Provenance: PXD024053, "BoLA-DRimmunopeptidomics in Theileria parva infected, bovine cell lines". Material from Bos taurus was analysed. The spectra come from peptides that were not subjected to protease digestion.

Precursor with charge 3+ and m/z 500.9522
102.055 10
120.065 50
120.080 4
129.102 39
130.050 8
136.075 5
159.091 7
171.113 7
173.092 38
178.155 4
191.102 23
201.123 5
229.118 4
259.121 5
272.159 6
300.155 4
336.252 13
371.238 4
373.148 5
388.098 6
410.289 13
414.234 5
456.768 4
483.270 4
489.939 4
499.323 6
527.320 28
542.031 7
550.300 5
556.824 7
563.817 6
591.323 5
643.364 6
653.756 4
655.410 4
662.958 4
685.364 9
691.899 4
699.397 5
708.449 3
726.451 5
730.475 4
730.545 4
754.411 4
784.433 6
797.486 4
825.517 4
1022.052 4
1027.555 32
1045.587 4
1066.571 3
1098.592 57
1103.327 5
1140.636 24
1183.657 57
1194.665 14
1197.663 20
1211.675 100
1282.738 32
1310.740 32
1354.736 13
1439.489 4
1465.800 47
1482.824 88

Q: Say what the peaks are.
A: y1 +T = 120.065, y2 +A = 191.102, b4 = 414.234, b5 +I = 527.320, b6 +K = 655.410, b7 +A = 726.451, b8^2+ +W = 456.768, b9 +D = 1027.555, b10 +I = 1140.636, b11 +A = 1211.675, b12 +V = 1310.740, y1-H2O = 102.055, y2-H2O = 173.092, y3-H2O = 272.159, y13-H2O = 1354.736, a5 = 499.323, int(AV) = 171.113, int(EV-CO) = 201.123, int(EV) = 229.118, int(DIA) = 300.155, int(AWD) = 373.148, W immonium = 159.091

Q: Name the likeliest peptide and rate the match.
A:
- KGEVIKAWDIAVAT, 0.99